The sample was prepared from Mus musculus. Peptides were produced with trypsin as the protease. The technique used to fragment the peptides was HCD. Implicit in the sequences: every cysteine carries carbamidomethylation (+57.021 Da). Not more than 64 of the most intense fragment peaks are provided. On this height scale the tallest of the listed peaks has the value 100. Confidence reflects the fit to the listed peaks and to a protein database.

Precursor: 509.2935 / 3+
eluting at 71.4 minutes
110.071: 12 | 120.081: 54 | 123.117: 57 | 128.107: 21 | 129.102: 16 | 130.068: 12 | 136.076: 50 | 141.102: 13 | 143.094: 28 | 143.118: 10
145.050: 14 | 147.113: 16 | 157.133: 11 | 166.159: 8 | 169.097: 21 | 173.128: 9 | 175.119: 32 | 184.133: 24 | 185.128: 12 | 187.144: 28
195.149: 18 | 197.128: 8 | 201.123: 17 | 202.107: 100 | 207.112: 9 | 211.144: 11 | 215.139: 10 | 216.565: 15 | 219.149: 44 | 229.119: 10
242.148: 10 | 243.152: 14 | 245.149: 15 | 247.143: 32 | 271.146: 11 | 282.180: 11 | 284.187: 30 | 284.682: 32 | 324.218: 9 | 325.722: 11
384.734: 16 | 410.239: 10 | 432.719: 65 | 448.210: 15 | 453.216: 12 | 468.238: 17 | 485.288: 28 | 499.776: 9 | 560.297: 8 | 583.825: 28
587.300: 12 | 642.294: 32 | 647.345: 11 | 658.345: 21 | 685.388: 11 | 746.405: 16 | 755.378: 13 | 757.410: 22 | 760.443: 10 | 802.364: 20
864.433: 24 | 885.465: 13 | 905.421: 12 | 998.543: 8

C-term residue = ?
Arginine, R.

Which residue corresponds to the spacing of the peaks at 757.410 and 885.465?
Gap 128.055: glutamine (Q), residue mass 128.059.

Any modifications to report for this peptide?
No, none.

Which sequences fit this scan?
1. FVIPALQVAHFQR, confident, 99%

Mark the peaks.
  175.119 y(1)
  587.300 y(4)
  658.345 y(5)
  757.410 y(6)
  885.465 y(7)
  998.543 y(8)
  499.776 y(8)^2
  583.825 y(10)^2
  247.143 b(2)
  219.149 a(2)
  282.180 internal IPA
  410.239 internal PALQ
  110.071 immonium H
  120.081 immonium F

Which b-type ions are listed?
b2.

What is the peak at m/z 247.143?
The signal at m/z 247.143 corresponds to b(2), namely the first 2 residues (FV), charge 1+.